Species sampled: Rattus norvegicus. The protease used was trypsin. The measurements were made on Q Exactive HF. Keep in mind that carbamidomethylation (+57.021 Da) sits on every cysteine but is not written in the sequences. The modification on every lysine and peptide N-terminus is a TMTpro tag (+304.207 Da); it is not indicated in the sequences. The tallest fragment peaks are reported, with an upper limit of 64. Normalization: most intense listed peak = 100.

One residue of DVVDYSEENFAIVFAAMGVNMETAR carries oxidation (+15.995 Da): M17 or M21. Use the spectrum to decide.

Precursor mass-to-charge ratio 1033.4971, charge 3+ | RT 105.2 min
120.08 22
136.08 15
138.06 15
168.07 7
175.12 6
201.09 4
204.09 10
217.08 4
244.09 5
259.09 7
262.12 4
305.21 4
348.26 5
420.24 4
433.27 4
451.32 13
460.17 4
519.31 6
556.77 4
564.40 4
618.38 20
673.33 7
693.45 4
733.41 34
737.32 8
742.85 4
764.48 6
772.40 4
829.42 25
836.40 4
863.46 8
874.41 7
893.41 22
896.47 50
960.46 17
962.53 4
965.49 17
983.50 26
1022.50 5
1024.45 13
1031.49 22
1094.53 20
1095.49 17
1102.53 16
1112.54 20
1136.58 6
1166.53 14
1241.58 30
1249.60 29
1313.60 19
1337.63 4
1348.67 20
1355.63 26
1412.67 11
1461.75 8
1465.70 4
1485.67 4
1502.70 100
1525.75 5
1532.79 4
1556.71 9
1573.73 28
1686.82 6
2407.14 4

Site: M21. Peptide: DVVDYSEENFAIVFAAMGVNM[+15.9949]ETAR. Ion(s) y6+ at 737.32, y7+ at 836.40 and y8+ at 893.41: match for M21, no match for M17.

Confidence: confident
Assignments:
- 1502.70: b10+
- 896.47: b5+
- 733.41: b4+
- 1241.58: b8+
- 1249.60: y12-CH4SO+
- 1573.73: b11+
- 1355.63: b9+
- 983.50: b6+
- 829.42: y8-CH4SO+
- 893.41: y8+
- 120.08: imm F
- 1031.49: y10-CH4SO+
- 1094.53: b7-H2O+
- 618.38: b3+
- 1112.54: b7+
- 1348.67: y13-CH4SO+
- 1313.60: y12+
- 965.49: b6-H2O+
- 1095.49: y10+
- 960.46: y9-CH4SO+
- 1102.53: y11-CH4SO+
- 136.08: imm Y
- 1166.53: y11+
- 1024.45: y9+
- 1412.67: y13+
- 1556.71: b11-NH3+
- 1461.75: y14-CH4SO+
- 737.32: y6+
- 673.33: y6-CH4SO+
- 259.09: EE internal
- 519.31: b2+
- 1686.82: b12+
- 175.12: y1+
- 244.09: EN internal
- 1525.75: y14+
- 836.40: y7+
- 420.24: b1+
- 1532.79: y15-CH4SO+
- 305.21: cleaved tag
- 772.40: y7-CH4SO+
- 1485.67: b10-NH3+
- 217.08: SE internal
- 262.12: NF internal
- 460.17: SEEN internal
- 1337.63: b9-H2O+